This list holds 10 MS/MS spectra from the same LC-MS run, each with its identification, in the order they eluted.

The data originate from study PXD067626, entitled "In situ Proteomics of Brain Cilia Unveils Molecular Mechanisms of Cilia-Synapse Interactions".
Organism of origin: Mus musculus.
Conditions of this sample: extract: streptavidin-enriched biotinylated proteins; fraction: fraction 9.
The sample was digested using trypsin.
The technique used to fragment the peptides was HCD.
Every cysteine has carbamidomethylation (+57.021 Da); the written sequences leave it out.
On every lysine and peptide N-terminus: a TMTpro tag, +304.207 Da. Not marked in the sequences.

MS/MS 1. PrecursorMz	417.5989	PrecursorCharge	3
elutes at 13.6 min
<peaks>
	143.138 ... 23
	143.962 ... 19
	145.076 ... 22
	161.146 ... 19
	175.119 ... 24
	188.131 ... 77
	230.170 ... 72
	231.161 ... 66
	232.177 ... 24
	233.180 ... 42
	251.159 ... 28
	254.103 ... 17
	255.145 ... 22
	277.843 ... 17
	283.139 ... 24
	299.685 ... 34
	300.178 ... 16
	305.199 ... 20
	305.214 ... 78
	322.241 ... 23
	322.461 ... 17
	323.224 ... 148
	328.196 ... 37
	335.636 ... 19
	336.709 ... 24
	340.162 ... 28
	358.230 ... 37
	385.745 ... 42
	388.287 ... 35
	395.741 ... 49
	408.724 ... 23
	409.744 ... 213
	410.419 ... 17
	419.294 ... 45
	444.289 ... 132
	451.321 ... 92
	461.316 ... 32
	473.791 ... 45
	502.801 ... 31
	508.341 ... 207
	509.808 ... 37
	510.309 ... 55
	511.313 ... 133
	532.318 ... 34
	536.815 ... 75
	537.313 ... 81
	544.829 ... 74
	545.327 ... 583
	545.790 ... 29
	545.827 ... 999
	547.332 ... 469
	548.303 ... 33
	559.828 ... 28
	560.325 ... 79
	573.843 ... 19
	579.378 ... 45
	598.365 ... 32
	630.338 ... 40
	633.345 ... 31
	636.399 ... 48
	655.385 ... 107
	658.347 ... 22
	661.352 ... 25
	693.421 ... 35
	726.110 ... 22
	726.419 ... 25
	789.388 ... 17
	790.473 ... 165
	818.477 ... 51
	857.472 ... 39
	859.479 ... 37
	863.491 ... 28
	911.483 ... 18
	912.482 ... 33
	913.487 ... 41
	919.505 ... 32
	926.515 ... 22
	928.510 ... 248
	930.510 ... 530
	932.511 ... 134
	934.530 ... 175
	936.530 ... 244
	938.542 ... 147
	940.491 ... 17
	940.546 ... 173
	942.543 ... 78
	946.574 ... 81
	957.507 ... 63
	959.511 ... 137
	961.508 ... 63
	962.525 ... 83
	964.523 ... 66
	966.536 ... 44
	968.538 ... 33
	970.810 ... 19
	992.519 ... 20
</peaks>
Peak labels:
451.321,y1 +K
508.341,y2 +G
579.378,y3 +A
636.399,y4 +G
693.421,y5 +G
790.473,y6 +P
395.741,y6^2
461.316,b1 +R
231.161,b1^2
336.709,b4^2 +PGG
598.365,b3-NH3
299.685,b3-NH3^2
655.385,b4-NH3
328.196,b4-NH3^2
726.419,b5-NH3
305.214,cleaved tag
Possible sequences:
1. RPGGAGK (prob. 90%)
Modifications: only the fixed ones
Elemental formula: C42[13C]14H97N13[15N]4O14
Precursor mass error: -0.3 ppm
Backbone bonds with an ion: 6 of 6
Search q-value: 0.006
Order not shown by the fragments: none

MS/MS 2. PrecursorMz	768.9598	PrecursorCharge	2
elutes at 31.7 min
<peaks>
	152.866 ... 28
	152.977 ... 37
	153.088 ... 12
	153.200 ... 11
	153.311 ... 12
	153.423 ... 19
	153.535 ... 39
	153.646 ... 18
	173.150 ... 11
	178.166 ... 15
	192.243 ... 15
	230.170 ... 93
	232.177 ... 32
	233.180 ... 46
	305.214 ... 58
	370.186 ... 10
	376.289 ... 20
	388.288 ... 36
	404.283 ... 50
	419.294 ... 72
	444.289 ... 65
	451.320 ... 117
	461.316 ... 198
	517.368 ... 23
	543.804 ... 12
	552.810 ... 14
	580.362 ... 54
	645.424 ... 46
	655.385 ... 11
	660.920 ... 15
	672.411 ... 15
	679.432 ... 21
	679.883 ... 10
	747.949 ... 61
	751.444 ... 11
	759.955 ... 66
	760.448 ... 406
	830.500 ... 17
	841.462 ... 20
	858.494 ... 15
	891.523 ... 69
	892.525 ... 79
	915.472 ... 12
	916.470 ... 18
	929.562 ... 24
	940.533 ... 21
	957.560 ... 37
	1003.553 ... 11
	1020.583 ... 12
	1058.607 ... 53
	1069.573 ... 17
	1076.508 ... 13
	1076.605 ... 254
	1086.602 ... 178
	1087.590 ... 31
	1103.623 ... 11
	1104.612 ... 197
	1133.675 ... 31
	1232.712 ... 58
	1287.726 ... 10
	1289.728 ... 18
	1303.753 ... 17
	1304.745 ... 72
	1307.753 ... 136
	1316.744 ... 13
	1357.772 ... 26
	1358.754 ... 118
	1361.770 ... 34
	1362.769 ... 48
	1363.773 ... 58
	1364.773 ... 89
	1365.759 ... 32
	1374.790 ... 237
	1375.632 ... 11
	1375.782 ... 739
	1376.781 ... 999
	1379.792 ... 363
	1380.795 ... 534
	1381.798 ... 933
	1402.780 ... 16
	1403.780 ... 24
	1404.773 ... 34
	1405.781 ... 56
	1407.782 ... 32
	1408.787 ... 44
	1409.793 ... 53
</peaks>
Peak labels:
451.320,y1 +K
580.362,y2 +E
679.432,y3 +V
1076.605,y7
461.316,b1 +R
672.411,b4 +PGG
858.494,b5 +W
957.560,b6 +V
1086.602,b7 +E
543.804,b7^2
655.385,b4-NH3
841.462,b5-NH3
940.533,b6-NH3
1069.573,b7-NH3
830.500,a5
929.562,a6
1058.607,a7
759.955,prec-H2O^2
760.448,prec-NH3^2
305.214,cleaved tag
Possible sequences:
1. RPGGWVEK (prob. 98%)
Modifications: only the fixed ones
Elemental formula: C58[13C]14H115N15[15N]4O17
Precursor mass error: -1.2 ppm
Backbone bonds with an ion: 5 of 7
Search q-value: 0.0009
Order not shown by the fragments: P2-G4

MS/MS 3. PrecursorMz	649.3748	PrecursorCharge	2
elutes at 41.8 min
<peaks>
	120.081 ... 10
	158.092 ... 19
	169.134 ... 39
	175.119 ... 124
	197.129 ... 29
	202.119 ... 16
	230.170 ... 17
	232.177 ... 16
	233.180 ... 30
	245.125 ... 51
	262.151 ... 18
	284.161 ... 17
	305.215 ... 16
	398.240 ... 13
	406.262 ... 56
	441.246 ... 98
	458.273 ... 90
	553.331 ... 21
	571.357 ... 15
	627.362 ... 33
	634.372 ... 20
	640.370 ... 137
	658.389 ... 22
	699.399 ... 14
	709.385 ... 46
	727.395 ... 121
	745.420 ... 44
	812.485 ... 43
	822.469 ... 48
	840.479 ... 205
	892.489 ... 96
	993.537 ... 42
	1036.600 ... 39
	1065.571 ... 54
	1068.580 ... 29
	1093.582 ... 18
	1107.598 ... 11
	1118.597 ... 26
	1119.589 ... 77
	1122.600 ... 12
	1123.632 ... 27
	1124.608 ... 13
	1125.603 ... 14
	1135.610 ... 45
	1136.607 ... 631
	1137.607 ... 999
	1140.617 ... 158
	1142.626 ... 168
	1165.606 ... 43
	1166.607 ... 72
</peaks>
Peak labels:
175.119,y1 +R
262.151,y2 +S
458.273,y4 +PV
571.357,y5 +I
658.389,y6 +S
745.420,y7 +S
892.489,y8 +F
406.262,b1 +T
553.331,b2 +F
640.370,b3 +S
727.395,b4 +S
840.479,b5 +I
1036.600,b7 +PV
1123.632,b8 +S
158.092,y1-NH3
245.125,y2-NH3
441.246,y4-NH3
709.385,b4-H2O
822.469,b5-H2O
699.399,a4
812.485,a5
284.161,internal-PVS
120.081,immonium F
305.215,cleaved tag
Possible sequences:
1. TFSSIPVSR (prob. 99%)
Modifications: only the fixed ones
Elemental formula: C52[13C]7H97N13[15N]2O17
Precursor mass error: -0.9 ppm
Backbone bonds with an ion: 7 of 8
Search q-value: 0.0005
Order not shown by the fragments: P6-V7

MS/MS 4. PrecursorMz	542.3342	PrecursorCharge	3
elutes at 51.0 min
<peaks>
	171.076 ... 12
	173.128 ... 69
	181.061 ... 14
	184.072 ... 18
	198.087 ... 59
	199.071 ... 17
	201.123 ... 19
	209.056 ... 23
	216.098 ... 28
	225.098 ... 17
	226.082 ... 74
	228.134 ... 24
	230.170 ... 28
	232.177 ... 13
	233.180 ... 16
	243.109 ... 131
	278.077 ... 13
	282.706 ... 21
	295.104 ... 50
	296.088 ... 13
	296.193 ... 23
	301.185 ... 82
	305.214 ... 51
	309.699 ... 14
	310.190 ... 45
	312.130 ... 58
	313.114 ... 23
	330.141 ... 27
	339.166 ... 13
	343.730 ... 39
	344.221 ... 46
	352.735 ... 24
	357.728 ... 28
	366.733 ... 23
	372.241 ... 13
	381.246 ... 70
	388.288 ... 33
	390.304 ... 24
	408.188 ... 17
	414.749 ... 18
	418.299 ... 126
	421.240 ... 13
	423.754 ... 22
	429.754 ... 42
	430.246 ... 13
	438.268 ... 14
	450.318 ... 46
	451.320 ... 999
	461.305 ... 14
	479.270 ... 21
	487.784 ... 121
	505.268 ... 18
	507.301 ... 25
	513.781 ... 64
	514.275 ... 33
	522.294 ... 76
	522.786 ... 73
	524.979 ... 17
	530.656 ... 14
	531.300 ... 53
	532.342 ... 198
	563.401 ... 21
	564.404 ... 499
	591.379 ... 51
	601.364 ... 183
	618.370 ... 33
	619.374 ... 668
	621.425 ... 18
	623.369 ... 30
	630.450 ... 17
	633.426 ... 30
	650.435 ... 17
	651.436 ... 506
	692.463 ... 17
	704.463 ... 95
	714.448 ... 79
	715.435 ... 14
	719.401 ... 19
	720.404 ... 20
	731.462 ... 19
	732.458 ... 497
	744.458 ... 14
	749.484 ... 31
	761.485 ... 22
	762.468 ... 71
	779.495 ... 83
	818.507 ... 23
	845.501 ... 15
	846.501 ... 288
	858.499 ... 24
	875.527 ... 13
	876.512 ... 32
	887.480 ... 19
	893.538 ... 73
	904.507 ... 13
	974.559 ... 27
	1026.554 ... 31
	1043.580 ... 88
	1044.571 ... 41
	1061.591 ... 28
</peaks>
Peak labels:
451.320,y1 +K
564.404,y2 +I
282.706,y2^2
651.436,y3 +S
779.495,y4 +Q
893.538,y5 +N
418.299,b1 +I
532.342,b2 +N
619.374,b3 +S
732.458,b4 +L
846.501,b5 +N
974.559,b6 +Q
1061.591,b7 +S
633.426,y3-H2O
761.485,y4-H2O
762.468,y4-NH3
381.246,y4-H2O^2
875.527,y5-H2O
876.512,y5-NH3
438.268,y5-H2O^2
601.364,b3-H2O
714.448,b4-H2O
715.435,b4-NH3
1043.580,b7-H2O
1044.571,b7-NH3
390.304,a1
591.379,a3
704.463,a4
818.507,a5
173.128,internal-SL-CO
198.087,internal-QS-H2O
201.123,internal-SL
216.098,internal-QS
228.134,internal-LN
243.109,internal-NQ
312.130,internal-NQS-H2O
330.141,internal-NQS
305.214,cleaved tag
Possible sequences:
1. INSLNQSIK (prob. 99%)
Modifications: only the fixed ones
Elemental formula: C59[13C]14H127N15[15N]4O21
Precursor mass error: +0.2 ppm
Backbone bonds with an ion: 8 of 8
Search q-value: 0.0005
Order not shown by the fragments: none

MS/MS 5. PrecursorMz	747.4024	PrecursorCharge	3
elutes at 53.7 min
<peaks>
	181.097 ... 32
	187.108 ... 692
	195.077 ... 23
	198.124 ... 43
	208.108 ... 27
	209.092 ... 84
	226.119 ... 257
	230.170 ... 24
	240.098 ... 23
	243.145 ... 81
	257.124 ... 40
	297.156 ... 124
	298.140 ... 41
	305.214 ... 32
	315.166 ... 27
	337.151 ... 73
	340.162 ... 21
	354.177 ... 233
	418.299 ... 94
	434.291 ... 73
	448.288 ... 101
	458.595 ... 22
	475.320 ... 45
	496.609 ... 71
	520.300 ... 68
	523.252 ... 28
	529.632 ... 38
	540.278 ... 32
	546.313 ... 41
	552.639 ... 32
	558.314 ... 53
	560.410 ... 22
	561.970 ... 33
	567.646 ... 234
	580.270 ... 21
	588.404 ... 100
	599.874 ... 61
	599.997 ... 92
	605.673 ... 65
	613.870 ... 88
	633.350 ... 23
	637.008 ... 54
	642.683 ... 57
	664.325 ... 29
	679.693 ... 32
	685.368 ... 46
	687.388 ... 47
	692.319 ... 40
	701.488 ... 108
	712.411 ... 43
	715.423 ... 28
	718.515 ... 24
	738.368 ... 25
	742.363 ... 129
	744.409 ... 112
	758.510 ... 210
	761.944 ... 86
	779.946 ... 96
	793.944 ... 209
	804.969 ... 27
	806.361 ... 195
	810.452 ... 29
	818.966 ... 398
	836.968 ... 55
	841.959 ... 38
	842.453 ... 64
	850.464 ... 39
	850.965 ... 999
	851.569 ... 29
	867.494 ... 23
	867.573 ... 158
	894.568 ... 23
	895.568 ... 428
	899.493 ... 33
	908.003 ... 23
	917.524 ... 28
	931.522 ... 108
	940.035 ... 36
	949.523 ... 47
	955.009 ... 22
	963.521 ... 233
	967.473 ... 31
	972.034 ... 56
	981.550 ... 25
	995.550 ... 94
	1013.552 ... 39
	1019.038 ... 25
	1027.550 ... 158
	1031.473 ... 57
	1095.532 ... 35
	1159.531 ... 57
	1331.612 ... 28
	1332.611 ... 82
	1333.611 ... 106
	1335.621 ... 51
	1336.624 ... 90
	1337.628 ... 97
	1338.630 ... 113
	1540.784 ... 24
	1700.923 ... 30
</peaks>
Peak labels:
187.108,y2 +PA
315.166,y3 +Q
540.278,y5 +PQ
418.299,b1 +I
475.320,b2 +G
588.404,b3 +L
701.488,b4 +L
758.510,b5 +G
895.568,b6 +H
448.288,b6^2
613.870,b9^2 +PPH
687.388,b10^2 +M[+15.9949]
744.409,b11^2 +N
793.944,b12^2 +V
1700.923,b13 +N
850.965,b13^2
899.493,b14^2 +P
963.521,b15^2 +Q
1027.550,b16^2 +Q
297.156,y3-H2O
298.140,y3-NH3
523.252,y5-NH3
841.959,b13-H2O^2
842.453,b13-NH3^2
955.009,b15-NH3^2
1019.038,b16-NH3^2
560.410,a3
867.573,a6
198.124,internal-PQ-CO
226.119,internal-PQ
257.124,internal-QQ
340.162,internal-NPQ
354.177,internal-PQQ
692.319,internal-PPHM[+15.9949]NV
305.214,cleaved tag
Possible sequences:
1. IGLLGHPPHM[+15.9949]NVNPQQPA (prob. 99%)
Modifications: oxidation on M10
Elemental formula: C93[13C]7H159N27[15N]2O27S
Precursor mass error: -0.1 ppm
Backbone bonds with an ion: 14 of 17
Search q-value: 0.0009
Order not shown by the fragments: P7-H9, P17-A18

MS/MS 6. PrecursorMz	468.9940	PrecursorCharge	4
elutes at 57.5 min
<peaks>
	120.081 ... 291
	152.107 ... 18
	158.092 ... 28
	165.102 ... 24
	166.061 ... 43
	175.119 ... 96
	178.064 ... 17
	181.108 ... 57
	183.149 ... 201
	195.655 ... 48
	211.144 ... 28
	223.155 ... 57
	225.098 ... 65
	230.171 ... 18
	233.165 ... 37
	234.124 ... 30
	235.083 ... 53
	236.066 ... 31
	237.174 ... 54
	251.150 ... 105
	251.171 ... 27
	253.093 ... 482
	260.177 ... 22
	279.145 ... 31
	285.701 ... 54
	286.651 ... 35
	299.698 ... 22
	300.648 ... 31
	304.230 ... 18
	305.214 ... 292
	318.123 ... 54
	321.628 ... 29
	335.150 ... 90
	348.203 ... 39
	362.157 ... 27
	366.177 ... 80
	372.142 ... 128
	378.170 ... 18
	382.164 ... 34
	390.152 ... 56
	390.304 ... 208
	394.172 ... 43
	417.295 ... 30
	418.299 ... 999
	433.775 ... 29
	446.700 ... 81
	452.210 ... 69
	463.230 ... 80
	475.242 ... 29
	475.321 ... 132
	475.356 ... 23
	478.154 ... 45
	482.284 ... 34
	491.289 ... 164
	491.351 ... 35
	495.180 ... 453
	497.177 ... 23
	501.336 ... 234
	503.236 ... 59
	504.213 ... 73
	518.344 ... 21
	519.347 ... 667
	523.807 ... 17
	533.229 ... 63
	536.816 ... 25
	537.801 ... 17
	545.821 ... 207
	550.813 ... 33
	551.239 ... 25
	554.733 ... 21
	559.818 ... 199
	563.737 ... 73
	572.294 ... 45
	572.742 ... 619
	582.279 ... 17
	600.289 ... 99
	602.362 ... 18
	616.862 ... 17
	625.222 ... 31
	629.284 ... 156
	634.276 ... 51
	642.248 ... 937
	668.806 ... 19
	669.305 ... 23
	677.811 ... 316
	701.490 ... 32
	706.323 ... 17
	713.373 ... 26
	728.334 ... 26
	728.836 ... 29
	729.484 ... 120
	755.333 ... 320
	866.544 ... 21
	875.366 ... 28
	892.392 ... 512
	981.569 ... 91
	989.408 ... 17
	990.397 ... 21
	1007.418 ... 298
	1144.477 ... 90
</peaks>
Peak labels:
175.119,y1 +R
335.150,y2 +C
495.180,y3 +C
642.248,y4 +F
321.628,y4^2
755.333,y5 +I
378.170,y5^2
892.392,y6 +H
446.700,y6^2
1007.418,y7 +D
504.213,y7^2
1144.477,y8 +H
572.742,y8^2
382.164,y8^3
629.284,y9^2 +I
677.811,y10^2 +P
452.210,y10^3
728.334,y11^2 +T
418.299,b1 +L
519.347,b2 +T
729.484,b4 +PI
866.544,b5 +H
433.775,b5^2
981.569,b6 +D
491.289,b6^2
559.818,b7^2 +H
158.092,y1-NH3
318.123,y2-NH3
478.154,y3-NH3
625.222,y4-NH3
875.366,y6-NH3
989.408,y7-H2O
990.397,y7-NH3
563.737,y8-H2O^2
668.806,y10-H2O^2
501.336,b2-H2O
482.284,b6-H2O^2
550.813,b7-H2O^2
390.304,a1
491.351,a2
701.490,a4
183.149,internal-PI-CO
211.144,internal-PI
223.155,internal-IH-CO
225.098,internal-HD-CO
251.150,internal-IH
253.093,internal-HD
348.203,internal-PIH
366.177,internal-IHD
390.152,internal-HDH
463.230,internal-PIHD
503.236,internal-IHDH
600.289,internal-PIHDH
713.373,internal-PIHDHI
120.081,immonium F
305.214,cleaved tag
669.305,y10-H2O^2+i
728.836,y11^2+i
Possible sequences:
1. LTPIHDHIFCCR (prob. 99%)
Modifications: only the fixed ones
Elemental formula: C76[13C]7H130N22[15N]2O21S2
Precursor mass error: +0.5 ppm
Backbone bonds with an ion: 11 of 11
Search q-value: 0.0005
Order not shown by the fragments: none

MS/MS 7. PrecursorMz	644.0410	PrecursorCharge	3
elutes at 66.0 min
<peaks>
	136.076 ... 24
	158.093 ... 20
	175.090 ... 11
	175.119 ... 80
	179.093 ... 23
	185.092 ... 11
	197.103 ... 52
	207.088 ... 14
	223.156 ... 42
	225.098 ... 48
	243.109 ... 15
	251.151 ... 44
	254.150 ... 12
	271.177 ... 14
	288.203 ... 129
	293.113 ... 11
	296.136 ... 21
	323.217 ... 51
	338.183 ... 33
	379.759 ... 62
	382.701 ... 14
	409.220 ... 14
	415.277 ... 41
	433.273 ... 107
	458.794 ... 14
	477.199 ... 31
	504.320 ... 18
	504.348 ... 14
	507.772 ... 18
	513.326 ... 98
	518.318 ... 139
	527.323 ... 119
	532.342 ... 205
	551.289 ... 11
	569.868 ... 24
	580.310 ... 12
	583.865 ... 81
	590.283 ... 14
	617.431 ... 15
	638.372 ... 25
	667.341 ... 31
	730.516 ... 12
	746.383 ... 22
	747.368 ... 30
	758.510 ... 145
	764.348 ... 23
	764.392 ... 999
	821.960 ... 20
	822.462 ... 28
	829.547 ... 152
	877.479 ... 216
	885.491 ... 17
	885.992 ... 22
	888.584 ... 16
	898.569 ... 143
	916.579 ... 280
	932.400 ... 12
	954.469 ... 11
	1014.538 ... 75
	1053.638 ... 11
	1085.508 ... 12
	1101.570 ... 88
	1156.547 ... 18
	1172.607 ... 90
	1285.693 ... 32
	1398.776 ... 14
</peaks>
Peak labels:
175.119,y1 +R
288.203,y2 +L
580.310,y4 +YE
667.341,y5 +S
764.392,y6 +P
382.701,y6^2
877.479,y7 +L
1014.538,y8 +H
507.772,y8^2
1101.570,y9 +S
551.289,y9^2
1172.607,y10 +A
1285.693,y11 +I
1398.776,y12 +L
433.273,b1 +Q
532.342,b2 +V
758.510,b4 +LI
829.547,b5 +A
916.579,b6 +S
1053.638,b7 +H
527.323,b7^2
583.865,b8^2 +L
821.960,b12^2
158.093,y1-NH3
271.177,y2-NH3
746.383,y6-H2O
747.368,y6-NH3
898.569,b6-H2O
518.318,b7-H2O^2
504.348,a2
617.431,a3
730.516,a4
888.584,a6
638.372,prec-NH3^3
185.092,internal-PS
197.103,internal-SH-CO
207.088,internal-SH-H2O
223.156,internal-HL-CO
225.098,internal-SH
251.151,internal-HL
293.113,internal-YE
296.136,internal-ASH
338.183,internal-SHL
409.220,internal-IASH
477.199,internal-PSYE
590.283,internal-PSYEL
136.076,immonium Y
822.462,b12^2+i
Possible sequences:
1. QVLIASHLPSYELR (prob. 99%)
Modifications: only the fixed ones
Elemental formula: C82[13C]7H145N21[15N]2O24
Precursor mass error: +0.2 ppm
Backbone bonds with an ion: 12 of 13
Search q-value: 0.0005
Order not shown by the fragments: Y11-E12

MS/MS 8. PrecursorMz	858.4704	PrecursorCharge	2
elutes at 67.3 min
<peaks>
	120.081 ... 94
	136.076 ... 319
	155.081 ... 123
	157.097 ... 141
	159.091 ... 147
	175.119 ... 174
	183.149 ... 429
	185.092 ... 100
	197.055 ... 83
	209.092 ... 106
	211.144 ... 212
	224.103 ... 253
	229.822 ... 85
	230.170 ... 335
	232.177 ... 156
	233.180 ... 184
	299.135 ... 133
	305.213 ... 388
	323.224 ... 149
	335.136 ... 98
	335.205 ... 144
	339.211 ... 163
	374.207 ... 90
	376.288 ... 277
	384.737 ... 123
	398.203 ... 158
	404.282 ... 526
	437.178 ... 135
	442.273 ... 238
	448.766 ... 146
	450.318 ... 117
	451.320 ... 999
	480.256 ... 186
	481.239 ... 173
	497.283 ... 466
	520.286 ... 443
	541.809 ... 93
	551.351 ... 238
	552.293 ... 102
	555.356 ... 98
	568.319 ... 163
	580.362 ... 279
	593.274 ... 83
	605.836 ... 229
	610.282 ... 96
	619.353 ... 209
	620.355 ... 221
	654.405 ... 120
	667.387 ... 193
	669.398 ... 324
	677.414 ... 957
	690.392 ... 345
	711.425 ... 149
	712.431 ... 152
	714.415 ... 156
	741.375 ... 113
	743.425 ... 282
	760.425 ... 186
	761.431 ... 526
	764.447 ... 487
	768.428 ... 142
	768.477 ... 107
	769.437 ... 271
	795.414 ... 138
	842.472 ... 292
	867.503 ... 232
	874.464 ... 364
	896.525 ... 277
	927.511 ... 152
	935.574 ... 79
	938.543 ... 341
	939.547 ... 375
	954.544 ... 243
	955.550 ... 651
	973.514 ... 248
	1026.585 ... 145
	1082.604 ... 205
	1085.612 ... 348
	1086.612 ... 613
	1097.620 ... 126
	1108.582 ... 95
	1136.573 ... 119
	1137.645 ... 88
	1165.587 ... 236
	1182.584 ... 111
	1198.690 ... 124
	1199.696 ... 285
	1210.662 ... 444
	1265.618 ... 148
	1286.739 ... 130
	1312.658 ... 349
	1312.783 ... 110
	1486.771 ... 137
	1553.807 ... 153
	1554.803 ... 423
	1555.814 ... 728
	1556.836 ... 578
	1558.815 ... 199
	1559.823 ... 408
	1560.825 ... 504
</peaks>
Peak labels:
451.320,y1 +K
580.362,y2 +E
743.425,y3 +Y
874.464,y4 +M
1165.587,y6 +YQ
1312.658,y7 +F
404.282,b1 +V
551.351,b2 +F
714.415,b3 +Y
842.472,b4 +Q
973.514,b5 +M
1136.573,b6 +Y
1265.618,b7 +E
376.288,a1
1108.582,a6
120.081,immonium F
136.076,immonium Y
305.213,cleaved tag
Possible sequences:
1. VFYQMYEK (prob. 99%)
Modifications: only the fixed ones
Elemental formula: C69[13C]14H124N12[15N]4O20S
Precursor mass error: +0.7 ppm
Backbone bonds with an ion: 7 of 7
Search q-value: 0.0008
Order not shown by the fragments: none

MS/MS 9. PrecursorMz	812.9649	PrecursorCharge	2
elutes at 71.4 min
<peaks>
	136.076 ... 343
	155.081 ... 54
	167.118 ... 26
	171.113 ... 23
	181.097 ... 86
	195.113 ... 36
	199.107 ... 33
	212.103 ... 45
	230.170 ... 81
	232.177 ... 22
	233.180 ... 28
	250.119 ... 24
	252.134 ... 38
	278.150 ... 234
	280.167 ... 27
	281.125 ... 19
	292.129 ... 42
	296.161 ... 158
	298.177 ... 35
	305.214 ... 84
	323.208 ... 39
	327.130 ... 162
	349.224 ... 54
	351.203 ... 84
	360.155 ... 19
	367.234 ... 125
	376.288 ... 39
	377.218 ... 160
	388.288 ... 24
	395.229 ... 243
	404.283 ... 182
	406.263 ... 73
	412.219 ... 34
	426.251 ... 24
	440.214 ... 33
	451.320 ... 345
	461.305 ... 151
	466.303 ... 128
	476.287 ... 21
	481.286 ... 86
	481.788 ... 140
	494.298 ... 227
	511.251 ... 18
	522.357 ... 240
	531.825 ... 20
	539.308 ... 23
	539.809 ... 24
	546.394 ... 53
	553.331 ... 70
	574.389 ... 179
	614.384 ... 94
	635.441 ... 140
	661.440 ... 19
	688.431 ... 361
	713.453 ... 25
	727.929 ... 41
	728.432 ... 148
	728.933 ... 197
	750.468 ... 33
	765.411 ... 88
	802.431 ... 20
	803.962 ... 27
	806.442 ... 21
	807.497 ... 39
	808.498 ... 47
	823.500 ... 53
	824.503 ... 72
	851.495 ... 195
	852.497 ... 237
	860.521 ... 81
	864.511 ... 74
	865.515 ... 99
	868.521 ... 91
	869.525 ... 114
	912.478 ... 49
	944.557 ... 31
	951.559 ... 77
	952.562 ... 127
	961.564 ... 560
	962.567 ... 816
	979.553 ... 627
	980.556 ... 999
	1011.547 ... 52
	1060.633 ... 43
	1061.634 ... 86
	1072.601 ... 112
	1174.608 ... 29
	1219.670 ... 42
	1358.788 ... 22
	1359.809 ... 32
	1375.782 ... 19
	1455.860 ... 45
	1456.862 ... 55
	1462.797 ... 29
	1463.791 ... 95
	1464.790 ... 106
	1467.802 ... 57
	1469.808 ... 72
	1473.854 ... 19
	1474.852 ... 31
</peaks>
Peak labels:
451.320,y1 +K
614.384,y2 +Y
713.453,y3 +V
860.521,y4 +F
1072.601,y6 +PD
1219.670,y7 +F
406.263,b1 +T
553.331,b2 +F
765.411,b4 +PD
912.478,b5 +F
1011.547,b6 +V
1174.608,b7 +Y
803.962,prec-H2O^2
136.076,immonium Y
305.214,cleaved tag
Possible sequences:
1. TFPDFVYK (prob. 90%)
Modifications: only the fixed ones
Elemental formula: C67[13C]14H119N11[15N]4O19
Precursor mass error: -0.3 ppm
Backbone bonds with an ion: 6 of 7
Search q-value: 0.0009
Order not shown by the fragments: P3-D4

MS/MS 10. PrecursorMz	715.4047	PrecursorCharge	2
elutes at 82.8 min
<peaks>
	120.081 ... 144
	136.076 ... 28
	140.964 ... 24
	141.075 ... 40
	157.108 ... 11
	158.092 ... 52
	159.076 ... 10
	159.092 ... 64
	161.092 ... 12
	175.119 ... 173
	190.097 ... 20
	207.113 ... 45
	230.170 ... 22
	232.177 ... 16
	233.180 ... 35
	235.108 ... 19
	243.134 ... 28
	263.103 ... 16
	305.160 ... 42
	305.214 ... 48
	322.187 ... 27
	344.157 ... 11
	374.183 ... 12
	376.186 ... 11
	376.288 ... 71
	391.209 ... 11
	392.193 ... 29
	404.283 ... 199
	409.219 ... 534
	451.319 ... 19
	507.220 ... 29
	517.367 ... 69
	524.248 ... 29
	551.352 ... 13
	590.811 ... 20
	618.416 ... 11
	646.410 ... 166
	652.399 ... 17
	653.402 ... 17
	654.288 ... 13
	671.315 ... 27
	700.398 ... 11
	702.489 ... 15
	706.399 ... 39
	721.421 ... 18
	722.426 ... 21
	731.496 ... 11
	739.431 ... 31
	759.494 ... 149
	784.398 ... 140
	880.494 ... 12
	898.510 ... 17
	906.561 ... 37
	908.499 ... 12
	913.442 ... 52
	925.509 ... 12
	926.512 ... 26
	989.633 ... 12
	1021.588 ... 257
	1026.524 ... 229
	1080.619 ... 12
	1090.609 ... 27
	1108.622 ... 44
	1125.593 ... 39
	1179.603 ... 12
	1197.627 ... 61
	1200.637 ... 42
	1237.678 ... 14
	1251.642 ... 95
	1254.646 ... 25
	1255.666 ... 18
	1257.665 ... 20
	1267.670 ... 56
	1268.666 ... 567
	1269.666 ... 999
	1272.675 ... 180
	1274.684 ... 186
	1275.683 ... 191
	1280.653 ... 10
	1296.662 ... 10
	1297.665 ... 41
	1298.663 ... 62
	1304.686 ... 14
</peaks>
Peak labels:
175.119,y1 +R
322.187,y2 +F
409.219,y3 +S
524.248,y4 +D
671.315,y5 +F
784.398,y6 +L
913.442,y7 +E
1026.524,y8 +L
404.283,b1 +V
517.367,b2 +L
646.410,b3 +E
759.494,b4 +L
906.561,b5 +F
1021.588,b6 +D
1108.622,b7 +S
157.108,y1-H2O
158.092,y1-NH3
305.160,y2-NH3
391.209,y3-H2O
392.193,y3-NH3
507.220,y4-NH3
654.288,y5-NH3
1090.609,b7-H2O
1237.678,b8-H2O
376.288,a1
618.416,a3
731.496,a4
1080.619,a7
706.399,prec-H2O^2
207.113,internal-SF-CO
235.108,internal-SF
243.134,internal-LE
263.103,internal-FD
376.186,internal-LFD
120.081,immonium F
305.214,cleaved tag
Possible sequences:
1. VLELFDSFR (prob. 99%)
Modifications: only the fixed ones
Elemental formula: C61[13C]7H105N13[15N]2O18
Precursor mass error: +0.8 ppm
Backbone bonds with an ion: 8 of 8
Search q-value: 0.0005
Order not shown by the fragments: none